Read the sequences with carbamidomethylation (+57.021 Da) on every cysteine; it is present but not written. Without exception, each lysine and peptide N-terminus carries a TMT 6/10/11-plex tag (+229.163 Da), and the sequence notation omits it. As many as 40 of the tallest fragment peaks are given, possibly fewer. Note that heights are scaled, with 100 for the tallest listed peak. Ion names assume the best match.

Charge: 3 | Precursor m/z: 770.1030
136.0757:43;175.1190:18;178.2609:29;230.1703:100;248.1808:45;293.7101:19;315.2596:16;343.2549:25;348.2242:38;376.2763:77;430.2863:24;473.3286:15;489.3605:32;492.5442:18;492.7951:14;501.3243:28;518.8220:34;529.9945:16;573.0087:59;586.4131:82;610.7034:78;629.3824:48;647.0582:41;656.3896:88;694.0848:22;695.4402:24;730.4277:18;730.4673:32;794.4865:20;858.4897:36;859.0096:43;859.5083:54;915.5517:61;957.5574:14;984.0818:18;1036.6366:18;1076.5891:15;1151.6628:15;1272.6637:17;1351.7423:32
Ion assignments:
mz,ion
175.1190,y1
695.4402,y3
348.2242,y3(2+)
1036.6366,y6
518.8220,y6(2+)
1151.6628,y7
1351.7423,y9
343.2549,b1
430.2863,b2
501.3243,b3
629.3824,b4
730.4277,b5
858.4897,b6
957.5574,b7
1272.6637,b10
315.2596,a1
473.3286,a3
136.0757,immonium Y
230.1703,cleaved tag
Assignment: LSAQTQVAEDILDKYR
Match confidence: secure, 99%
Modifications: only the fixed ones; Bond coverage: 11 of 15; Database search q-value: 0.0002; Protein match: GTPase-activating protein and VPS9 domain-containing protein 1 (Gapvd1, A0A8C2QG51); Protein's organism: Cricetulus griseus

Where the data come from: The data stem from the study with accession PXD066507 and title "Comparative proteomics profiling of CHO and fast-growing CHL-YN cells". Organism(s): Cricetulus griseus. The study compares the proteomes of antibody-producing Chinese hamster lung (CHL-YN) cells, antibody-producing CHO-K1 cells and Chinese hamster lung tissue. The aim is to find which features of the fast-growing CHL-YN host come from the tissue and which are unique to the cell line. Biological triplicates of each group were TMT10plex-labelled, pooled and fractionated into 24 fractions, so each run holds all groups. Proteins were digested with trypsin. Peptides were fragmented with HCD and the spectra were recorded on Orbitrap Fusion Lumos.